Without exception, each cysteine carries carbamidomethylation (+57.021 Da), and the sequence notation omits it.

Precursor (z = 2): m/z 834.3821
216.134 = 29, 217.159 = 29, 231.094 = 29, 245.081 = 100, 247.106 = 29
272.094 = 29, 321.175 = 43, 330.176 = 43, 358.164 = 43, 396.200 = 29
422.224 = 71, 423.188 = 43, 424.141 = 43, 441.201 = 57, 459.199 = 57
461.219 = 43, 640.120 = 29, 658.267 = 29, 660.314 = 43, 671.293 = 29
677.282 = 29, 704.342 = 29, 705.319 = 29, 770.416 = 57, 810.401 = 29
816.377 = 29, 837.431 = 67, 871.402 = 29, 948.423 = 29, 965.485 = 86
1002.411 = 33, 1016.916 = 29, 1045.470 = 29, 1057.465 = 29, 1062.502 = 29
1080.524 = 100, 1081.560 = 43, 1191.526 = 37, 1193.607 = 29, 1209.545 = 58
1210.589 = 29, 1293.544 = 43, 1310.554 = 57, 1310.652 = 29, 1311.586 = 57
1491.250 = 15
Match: EDITEDQSNTITSSK
Posterior probability: 99%
Mods: none
Elemental formula: C66H110N18O32
Calculated monoisotopic mass: 1666.7534 Da
Mass error: -2.2 ppm
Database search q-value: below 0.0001
Peak labels:
245.081  b(2)
1080.524  y(10)
965.485  y(9)
422.224  y(4)
837.431  y(8)
1209.545  y(11)
441.201  b(4)-H2O
459.199  b(4)
321.175  y(3)
358.164  b(3)
1191.526  y(11)-H2O
216.134  y(2)-H2O
1062.502  y(10)-H2O

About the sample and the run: Biological source: Oncorhynchus mykiss. Posterior intestinal mucosa scraped, pooled from 3 fish, lysed in urea/thiourea/CHAPS buffer, FASP digestion with trypsin/Lys-C, iRT peptides spiked; microflow C18 LC on TripleTOF 5600+, information-dependent acquisition (Top-40) for library, SWATH for quantification. Digest: trypsin. The data come from TripleTOF 5600.